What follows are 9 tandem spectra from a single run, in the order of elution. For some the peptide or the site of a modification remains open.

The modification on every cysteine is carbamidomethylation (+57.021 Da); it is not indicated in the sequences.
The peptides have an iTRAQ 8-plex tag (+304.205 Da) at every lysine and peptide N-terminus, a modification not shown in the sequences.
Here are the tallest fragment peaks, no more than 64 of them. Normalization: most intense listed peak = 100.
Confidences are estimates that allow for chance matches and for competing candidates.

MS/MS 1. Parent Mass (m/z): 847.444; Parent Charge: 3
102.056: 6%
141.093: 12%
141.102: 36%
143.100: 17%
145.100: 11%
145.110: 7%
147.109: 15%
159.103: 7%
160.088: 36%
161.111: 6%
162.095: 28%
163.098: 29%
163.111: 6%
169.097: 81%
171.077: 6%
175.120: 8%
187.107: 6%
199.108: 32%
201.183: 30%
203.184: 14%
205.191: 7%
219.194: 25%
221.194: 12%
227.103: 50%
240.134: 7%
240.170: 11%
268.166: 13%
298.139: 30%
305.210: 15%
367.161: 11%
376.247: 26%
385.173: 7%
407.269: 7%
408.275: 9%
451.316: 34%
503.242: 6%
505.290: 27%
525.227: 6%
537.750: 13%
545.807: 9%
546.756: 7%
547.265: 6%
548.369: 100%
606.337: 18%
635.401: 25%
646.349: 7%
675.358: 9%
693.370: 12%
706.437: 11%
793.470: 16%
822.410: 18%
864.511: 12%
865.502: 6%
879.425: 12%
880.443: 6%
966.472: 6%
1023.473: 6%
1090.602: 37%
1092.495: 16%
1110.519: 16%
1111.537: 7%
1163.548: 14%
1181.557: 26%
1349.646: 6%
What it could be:
1. AETSEGSGSAPAVPEASASPK selected as M+2 [99%]
Calculated mass: 2537.3070 Da
Backbone bonds with an ion: 17 of 20
Species: Homo sapiens
Explained peaks: Imm-E at 102.06; internal AP-CO at 141.10; internal AP at 169.10; internal PE-CO at 199.11; internal PE at 227.10; internal APA at 240.13; internal PAV at 268.17; internal PEA at 298.14; intact tag at 305.21; b1 at 376.25; internal PEAS at 385.17; y1 at 451.32; b2 at 505.29; y8++ at 545.81; y2 at 548.37; b3 at 606.34; y3 at 635.40; b4-H2O at 675.36; b4 at 693.37; y4 at 706.44; y5 at 793.47; b5 at 822.41; y6 at 864.51; b6 at 879.43; b7 at 966.47; y8 at 1090.60; b9-H2O at 1092.50; b9 at 1110.52; b10-H2O at 1163.55; b10 at 1181.56; b12 at 1349.65

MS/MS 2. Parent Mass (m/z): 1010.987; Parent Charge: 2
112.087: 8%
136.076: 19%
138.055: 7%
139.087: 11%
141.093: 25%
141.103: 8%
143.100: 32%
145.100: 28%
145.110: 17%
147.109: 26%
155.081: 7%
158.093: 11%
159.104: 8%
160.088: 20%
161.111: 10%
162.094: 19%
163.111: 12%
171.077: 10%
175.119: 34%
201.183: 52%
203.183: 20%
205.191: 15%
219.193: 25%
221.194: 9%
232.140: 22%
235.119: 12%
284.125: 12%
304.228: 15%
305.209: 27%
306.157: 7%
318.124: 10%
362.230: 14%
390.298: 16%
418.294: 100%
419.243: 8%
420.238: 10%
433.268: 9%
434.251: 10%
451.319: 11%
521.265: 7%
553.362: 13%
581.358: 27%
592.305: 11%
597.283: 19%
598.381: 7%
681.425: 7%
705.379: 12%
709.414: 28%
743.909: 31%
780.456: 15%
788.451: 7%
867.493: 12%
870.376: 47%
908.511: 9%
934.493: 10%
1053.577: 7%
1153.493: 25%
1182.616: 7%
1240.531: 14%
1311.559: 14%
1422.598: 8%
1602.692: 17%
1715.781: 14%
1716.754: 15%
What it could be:
1. LYQASPADSGEYVCR selected as M+1 [99%]
Calculated mass: 2018.9674 Da
Backbone bonds with an ion: 8 of 14
Species: Homo sapiens
Explained peaks: Imm-R-NH3 at 112.09; Imm-Y at 136.08; y1-NH3 at 158.09; y1 at 175.12; internal PAD at 284.13; y2-NH3 at 318.12; a1 at 390.30; b1 at 418.29; a2 at 553.36; b2 at 581.36; y4 at 597.28; a3 at 681.43; b3 at 709.41; b4 at 780.46; b5 at 867.49; y7 at 870.38; y10 at 1153.49; y11 at 1240.53; y12 at 1311.56; y13-NH3 at 1422.60; y14 at 1602.69

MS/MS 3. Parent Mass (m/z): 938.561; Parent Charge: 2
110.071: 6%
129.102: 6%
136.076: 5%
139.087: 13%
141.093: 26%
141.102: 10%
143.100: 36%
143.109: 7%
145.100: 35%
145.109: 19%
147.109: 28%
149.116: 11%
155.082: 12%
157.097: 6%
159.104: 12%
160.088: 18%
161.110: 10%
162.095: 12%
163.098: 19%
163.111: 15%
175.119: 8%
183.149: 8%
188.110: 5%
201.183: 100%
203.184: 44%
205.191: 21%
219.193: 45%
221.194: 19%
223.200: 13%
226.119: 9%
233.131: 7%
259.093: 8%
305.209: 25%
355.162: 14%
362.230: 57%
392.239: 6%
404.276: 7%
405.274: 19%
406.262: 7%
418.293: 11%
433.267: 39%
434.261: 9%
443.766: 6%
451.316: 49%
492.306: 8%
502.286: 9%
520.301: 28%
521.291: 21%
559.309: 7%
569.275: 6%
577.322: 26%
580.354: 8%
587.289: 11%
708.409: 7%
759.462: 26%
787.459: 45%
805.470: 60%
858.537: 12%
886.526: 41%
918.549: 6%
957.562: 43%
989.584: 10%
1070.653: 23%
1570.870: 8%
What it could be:
1. GASGPLVALPGAEK selected as M+1 [99%]
Calculated mass: 1874.1087 Da
Backbone bonds with an ion: 11 of 13
Species: Homo sapiens
Explained peaks: internal PGA at 226.12; intact tag at 305.21; internal PGAE at 355.16; b1 at 362.23; a2 at 405.27; b2 at 433.27; y1 at 451.32; a3 at 492.31; b3-H2O at 502.29; b3 at 520.30; b4-H2O at 559.31; b4 at 577.32; y2 at 580.35; y4 at 708.41; a6 at 759.46; b6 at 787.46; y5 at 805.47; b7 at 886.53; y6 at 918.55; b8 at 957.56; y7 at 989.58; b9 at 1070.65

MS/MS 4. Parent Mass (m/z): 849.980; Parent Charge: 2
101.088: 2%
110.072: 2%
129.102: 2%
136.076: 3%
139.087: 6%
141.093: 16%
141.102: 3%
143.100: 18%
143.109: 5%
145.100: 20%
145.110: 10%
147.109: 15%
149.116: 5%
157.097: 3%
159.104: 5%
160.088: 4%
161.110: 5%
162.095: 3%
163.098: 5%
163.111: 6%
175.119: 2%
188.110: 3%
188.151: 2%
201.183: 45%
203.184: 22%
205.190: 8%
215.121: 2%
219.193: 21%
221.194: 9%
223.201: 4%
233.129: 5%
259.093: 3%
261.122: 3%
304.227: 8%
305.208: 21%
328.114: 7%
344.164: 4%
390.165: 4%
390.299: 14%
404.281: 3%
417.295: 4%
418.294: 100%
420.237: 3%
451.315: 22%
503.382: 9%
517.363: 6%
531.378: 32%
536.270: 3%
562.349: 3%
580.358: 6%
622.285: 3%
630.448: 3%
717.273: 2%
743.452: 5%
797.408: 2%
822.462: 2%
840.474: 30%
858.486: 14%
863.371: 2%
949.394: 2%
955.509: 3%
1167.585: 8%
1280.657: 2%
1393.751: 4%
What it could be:
1. LLPDDPYEK selected as M+1 [99%]
Calculated mass: 1696.9497 Da
Backbone bonds with an ion: 6 of 8
Species: Homo sapiens
Explained peaks: Imm-Y at 136.08; internal PY-CO at 233.13; internal PY at 261.12; intact tag at 305.21; internal PDD at 328.11; internal PYE at 390.17; a1 at 390.30; b1 at 418.29; y1 at 451.32; a2 at 503.38; b2 at 531.38; y2-H2O at 562.35; y2 at 580.36; internal PDDPYE at 717.27; b4 at 743.45; y4-H2O at 822.46; y4 at 840.47; b5 at 858.49; y5 at 955.51; y7 at 1167.59; y8 at 1280.66

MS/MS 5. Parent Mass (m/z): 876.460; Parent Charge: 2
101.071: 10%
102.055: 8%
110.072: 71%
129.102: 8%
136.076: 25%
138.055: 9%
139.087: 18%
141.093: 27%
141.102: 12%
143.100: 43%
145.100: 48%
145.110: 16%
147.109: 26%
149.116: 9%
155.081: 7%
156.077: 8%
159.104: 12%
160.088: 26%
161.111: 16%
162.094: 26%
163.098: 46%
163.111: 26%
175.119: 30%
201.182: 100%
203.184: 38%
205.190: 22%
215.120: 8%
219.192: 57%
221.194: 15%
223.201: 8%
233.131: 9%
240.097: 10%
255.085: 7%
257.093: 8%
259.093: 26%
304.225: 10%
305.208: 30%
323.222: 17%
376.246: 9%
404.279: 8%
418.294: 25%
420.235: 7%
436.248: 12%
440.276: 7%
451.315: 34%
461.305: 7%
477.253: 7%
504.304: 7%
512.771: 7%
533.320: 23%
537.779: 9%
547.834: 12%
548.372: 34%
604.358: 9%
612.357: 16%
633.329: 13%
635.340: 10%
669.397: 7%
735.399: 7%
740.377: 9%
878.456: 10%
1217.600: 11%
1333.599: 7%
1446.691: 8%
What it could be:
1. IDAMHGVMGPYVR selected as M+2 [65%]
2. anything else [35%]
Explained peaks: Imm-H at 110.07; Imm-Y at 136.08; y1 at 175.12; b1 at 418.29; b2 at 533.32; b3 at 604.36; b4 at 735.40; y8 at 878.46; y11 at 1217.60

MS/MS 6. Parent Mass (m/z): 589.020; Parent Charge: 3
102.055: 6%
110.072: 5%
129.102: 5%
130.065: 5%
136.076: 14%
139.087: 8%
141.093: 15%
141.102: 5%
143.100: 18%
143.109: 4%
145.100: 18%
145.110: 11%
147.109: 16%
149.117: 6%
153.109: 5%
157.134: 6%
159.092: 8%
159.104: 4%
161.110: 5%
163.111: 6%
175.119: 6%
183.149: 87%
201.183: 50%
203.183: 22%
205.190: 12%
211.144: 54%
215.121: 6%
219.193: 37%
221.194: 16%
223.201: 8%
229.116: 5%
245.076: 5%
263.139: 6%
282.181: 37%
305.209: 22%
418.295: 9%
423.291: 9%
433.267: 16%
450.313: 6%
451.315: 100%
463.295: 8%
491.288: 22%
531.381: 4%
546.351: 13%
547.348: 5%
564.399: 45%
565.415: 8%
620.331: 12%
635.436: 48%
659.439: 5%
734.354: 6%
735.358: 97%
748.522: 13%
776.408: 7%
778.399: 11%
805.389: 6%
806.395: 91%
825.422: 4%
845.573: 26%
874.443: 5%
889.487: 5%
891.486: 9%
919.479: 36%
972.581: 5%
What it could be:
1. WEDAIPLALK selected as M+1 [99%]
Calculated mass: 1763.0443 Da
Backbone bonds with an ion: 9 of 9
Species: Homo sapiens
Explained peaks: Imm-E at 102.06; Imm-W at 159.09; internal IP-CO at 183.15; internal IP at 211.14; internal ED at 245.08; internal AIP at 282.18; intact tag at 305.21; y5++ at 423.29; y1 at 451.32; a1 at 463.30; b1 at 491.29; y2 at 564.40; b2 at 620.33; y3 at 635.44; b3 at 735.36; y4 at 748.52; a4 at 778.40; b4 at 806.40; y5 at 845.57; a5 at 891.49; b5 at 919.48

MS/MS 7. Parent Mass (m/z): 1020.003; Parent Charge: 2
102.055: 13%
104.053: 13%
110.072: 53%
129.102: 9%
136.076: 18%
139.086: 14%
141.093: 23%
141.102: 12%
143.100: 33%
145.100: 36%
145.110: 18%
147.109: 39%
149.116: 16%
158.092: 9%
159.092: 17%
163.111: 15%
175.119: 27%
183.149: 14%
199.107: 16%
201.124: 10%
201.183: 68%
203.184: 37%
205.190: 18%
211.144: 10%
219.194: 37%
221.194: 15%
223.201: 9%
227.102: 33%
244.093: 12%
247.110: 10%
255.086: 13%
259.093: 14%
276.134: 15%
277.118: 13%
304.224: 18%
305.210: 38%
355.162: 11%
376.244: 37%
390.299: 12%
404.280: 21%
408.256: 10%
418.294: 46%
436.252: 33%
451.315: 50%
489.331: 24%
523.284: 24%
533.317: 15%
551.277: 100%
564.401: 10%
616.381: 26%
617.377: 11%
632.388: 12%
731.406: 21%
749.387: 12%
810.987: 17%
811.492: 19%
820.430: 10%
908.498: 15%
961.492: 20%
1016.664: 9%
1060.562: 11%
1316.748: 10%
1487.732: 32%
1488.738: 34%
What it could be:
1. MDPMNIWDDIITNR selected as M+1 [75%]
2. anything else [25%]
Explained peaks: Imm-M at 104.05; y1-NH3 at 158.09; Imm-W at 159.09; y1 at 175.12; a1 at 408.26; b1 at 436.25; a2 at 523.28; b2 at 551.28; y5 at 616.38; y6 at 731.41; y12 at 1487.73; y12 13C at 1488.74

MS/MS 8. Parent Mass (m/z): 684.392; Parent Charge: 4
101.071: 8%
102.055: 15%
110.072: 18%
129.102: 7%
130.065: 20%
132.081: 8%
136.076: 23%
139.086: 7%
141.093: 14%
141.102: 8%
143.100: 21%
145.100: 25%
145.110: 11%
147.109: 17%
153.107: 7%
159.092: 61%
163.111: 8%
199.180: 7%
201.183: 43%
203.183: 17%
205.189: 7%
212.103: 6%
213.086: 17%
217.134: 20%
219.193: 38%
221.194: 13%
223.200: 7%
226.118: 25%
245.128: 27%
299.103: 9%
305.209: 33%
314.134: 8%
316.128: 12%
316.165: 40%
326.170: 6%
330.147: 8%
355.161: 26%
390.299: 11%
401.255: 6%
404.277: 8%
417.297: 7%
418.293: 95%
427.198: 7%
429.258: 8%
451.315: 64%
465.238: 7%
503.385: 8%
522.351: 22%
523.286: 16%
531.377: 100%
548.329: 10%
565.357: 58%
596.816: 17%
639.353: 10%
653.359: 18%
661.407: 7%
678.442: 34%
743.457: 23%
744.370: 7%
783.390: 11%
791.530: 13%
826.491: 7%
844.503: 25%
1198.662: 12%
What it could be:
1. ILPDTPQEPFALWEILNK selected as M+2 [99%]
Calculated mass: 2731.5410 Da
Backbone bonds with an ion: 9 of 17
Species: Homo sapiens
Explained peaks: Imm-Q at 101.07; Imm-E at 102.06; Imm-W at 159.09; internal PD at 213.09; internal PF-CO at 217.13; internal PQ at 226.12; internal PF at 245.13; intact tag at 305.21; internal PDT at 314.13; internal WE at 316.13; internal PFA at 316.17; internal LPD at 326.17; internal PQE at 355.16; a1 at 390.30; b1 at 418.29; y1 at 451.32; a2 at 503.39; b2 at 531.38; y2-NH3 at 548.33; y2 at 565.36; y3 at 678.44; b4 at 743.46; internal PFALWE at 744.37; y4 at 791.53; b5-H2O at 826.49; b5 at 844.50; b8 at 1198.66

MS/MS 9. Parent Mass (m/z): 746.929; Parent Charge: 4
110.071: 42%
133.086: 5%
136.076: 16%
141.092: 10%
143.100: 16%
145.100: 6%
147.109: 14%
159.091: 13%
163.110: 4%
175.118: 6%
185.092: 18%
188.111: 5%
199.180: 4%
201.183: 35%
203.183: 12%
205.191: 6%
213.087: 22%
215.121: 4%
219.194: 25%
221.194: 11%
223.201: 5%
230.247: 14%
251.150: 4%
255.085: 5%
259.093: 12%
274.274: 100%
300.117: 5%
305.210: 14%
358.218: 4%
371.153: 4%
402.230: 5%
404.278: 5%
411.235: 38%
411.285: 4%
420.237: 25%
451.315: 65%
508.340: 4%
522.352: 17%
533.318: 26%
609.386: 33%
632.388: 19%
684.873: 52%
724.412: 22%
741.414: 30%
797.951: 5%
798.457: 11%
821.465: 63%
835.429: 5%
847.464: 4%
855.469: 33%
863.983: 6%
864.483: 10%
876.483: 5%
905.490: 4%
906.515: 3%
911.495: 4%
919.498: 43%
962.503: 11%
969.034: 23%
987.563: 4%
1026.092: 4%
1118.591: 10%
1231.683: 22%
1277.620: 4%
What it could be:
1. DIVTNN[Deamidated]GVIHLIDQVLIPDSAK selected as M+1 [85%]
2. anything else [15%]
Calculated mass: 2982.6851 Da
Backbone bonds with an ion: 17 of 21
Species: Homo sapiens
Explained peaks: Imm-H at 110.07; internal PD-CO at 185.09; internal PD at 213.09; internal IH at 251.15; internal PDS at 300.12; intact tag at 305.21; internal PDSA at 371.15; y5-H2O++ at 402.23; y5++ at 411.24; b1 at 420.24; y1 at 451.32; y2 at 522.35; b2 at 533.32; y3 at 609.39; b3 at 632.39; b10++ at 684.87; y4 at 724.41; b11++ at 741.41; b12++ at 797.95; b12++ 13C at 798.46; y5 at 821.47; b13++ at 855.47; b14++ at 919.50; b6 at 962.50; b15++ at 969.03; b8 at 1118.59; b9 at 1231.68

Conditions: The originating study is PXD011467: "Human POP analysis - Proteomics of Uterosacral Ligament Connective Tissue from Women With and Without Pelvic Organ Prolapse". Sample source (organism): Homo sapiens. Tissue ground in liquid nitrogen, extracted in SDS/DTT/Tris buffer at 95 °C with sonication, tryptic digestion, iTRAQ labelling, LC-MS/MS on a Q Exactive. Sample conditions: material: uterosacral ligament connective tissue. Proteins were digested with trypsin. Data acquired on Q Exactive.